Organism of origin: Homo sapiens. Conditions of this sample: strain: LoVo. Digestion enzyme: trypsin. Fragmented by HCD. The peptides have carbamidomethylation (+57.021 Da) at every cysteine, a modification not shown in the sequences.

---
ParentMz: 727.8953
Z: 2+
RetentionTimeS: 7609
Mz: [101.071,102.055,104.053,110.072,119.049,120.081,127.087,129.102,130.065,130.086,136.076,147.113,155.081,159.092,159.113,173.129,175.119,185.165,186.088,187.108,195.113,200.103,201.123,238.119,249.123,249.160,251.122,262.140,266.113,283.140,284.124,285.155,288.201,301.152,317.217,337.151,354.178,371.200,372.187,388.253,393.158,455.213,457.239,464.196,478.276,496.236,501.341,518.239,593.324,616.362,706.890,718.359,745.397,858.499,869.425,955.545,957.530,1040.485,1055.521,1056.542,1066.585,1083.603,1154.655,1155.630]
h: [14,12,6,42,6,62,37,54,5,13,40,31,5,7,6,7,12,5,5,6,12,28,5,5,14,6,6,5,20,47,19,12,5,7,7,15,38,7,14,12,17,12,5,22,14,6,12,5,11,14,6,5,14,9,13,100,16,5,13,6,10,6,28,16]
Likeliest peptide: (carb)-EKAQPLEDLAGLK
Posterior probability: 98%
Modifications: carbamylation on the N-terminus | Calculated monoisotopic mass: 1453.7777 Da | Precursor error: -1.1 ppm | Intensity explained: 47% | Bonds covered: 10 of 12 | Taxon: Homo sapiens
What each peak is:
Imm-Q	101.071
Imm-E	102.055
y1-H2O	129.102
y1-NH3	130.086
y1	147.113
b2-H2O	283.140
b2-NH3	284.124
b2	301.152
y3	317.217
b3-H2O	354.178
b3	372.187
y4	388.253
internal PLED	455.213
y9(2+)	478.276
y5	501.341
y6	616.362
y7	745.397
y8	858.499
y9	955.545
y10-NH3	1066.585
y10	1083.603
y11	1154.655